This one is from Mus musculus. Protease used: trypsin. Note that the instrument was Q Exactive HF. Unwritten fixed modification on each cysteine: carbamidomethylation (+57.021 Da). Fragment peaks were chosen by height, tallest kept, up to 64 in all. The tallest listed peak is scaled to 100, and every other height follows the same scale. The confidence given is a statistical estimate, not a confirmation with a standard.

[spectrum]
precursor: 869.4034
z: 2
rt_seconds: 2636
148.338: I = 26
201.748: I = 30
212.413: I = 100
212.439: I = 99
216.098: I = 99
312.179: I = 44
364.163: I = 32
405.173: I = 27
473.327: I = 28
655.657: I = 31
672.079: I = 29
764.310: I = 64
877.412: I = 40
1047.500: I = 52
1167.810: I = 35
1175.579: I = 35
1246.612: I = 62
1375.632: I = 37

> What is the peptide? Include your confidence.
SQFEAQK[Acetyl]ICYEHR (0.99)

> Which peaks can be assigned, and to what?
312.179,y2 +HR
764.310,y5 +CYE
877.412,y6 +I
1047.500,y7 +K[Acetyl]
1175.579,y8 +Q
1246.612,y9 +A
1375.632,y10 +E
216.098,b2 +SQ

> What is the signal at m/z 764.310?
mz=764.310; ion=y5; description=the last 5 residues (CYEHR), charge 1+

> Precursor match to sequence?
With a calculated m/z of 869.4043, the error comes to -1.0 ppm.

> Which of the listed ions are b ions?
b2.

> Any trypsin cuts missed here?
It has none.